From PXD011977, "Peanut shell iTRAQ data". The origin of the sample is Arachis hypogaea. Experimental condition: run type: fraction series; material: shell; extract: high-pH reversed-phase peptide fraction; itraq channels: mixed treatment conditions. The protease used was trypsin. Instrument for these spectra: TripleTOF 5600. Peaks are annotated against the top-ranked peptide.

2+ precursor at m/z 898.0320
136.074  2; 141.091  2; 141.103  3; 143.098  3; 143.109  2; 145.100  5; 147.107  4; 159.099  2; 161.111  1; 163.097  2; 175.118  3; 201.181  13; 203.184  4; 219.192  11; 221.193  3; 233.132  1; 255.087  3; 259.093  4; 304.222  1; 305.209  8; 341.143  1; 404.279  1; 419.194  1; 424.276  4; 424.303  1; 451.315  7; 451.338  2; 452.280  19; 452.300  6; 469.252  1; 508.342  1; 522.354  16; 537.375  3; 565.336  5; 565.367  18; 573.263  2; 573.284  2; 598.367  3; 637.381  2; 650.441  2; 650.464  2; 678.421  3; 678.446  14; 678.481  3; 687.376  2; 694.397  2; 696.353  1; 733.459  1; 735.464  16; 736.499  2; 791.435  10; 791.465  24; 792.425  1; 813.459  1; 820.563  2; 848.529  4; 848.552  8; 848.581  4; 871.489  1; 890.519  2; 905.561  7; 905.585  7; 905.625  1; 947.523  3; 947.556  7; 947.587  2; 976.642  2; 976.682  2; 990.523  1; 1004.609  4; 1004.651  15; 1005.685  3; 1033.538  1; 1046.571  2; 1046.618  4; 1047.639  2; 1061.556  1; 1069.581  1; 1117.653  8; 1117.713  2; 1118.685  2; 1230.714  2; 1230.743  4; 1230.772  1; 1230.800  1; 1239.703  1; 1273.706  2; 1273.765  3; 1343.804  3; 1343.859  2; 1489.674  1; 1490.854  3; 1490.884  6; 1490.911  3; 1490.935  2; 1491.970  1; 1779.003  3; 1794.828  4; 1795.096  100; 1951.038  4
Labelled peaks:
y1	451.315
y2	522.354
y3	637.381
y4	694.397
y5	791.465
y6	890.519
y7	947.556
y9	1117.653
y10	1230.743
y11	1343.804
b1	452.280
b2	565.367
b3	678.446
b4	735.464
b5	848.552
b6	905.585
b7	1004.651
b10	1273.765
a2	537.375
a3	650.464
a5	820.563
a7	976.642
parent	1795.096
PGDA internal	341.143
Plausible peptides:
#1 (itraq8)-FLLGIGVPGDAK(itraq8) (very strong)
PTMs: an iTRAQ 8-plex tag on the N-terminus and an iTRAQ 8-plex tag on K12
Chemical formula: C70[13C]14H139N19[15N]2O21
Monoisotopic mass: 1794.0865 Da
Mass error: -20.6 ppm
Bond coverage: 11 of 11
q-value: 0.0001
Precursor neutral mass: 1794.049 Da
Stretches of unproven order: none